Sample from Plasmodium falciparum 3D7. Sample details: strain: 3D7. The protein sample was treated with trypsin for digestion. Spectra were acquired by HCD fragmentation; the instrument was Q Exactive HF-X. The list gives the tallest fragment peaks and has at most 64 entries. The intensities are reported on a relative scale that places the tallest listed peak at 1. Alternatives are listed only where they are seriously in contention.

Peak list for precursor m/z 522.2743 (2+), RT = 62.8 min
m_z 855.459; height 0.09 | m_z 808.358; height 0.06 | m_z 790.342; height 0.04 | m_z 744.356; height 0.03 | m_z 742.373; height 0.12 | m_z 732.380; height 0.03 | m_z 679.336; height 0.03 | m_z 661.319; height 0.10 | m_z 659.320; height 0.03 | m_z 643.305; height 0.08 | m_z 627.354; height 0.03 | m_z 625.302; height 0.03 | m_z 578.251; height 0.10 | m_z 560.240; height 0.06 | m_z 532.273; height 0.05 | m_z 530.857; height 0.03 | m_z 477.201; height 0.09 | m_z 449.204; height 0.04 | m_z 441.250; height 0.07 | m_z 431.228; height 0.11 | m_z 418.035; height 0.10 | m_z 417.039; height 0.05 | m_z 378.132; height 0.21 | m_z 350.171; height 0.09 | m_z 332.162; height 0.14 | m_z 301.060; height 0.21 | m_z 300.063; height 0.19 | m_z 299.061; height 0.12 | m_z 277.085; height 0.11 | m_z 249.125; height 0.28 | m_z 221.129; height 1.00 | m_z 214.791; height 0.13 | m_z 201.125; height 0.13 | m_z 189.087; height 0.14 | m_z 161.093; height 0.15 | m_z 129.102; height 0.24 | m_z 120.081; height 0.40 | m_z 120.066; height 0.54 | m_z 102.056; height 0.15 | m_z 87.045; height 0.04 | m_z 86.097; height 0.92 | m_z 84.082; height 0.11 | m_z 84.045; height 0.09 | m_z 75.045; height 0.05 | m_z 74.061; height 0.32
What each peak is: 441.250 (y3); 627.354 (y5); 742.373 (y6); 855.459 (y7); 189.087 (b2); 129.102 (y1-H2O); 74.061 (a1); 161.093 (a2); 449.204 (int(DSVF)); 84.082 (imm. K-NH3); 86.097 (imm. L/I); 120.081 (imm. F)
ID: TSIDSVFFK (confidence 0.99)
PTMs: none
Error: +0.5 ppm
Cleavages seen: 4 of 8
Taxon: Plasmodium falciparum
Neutral mass: 1042.534 Da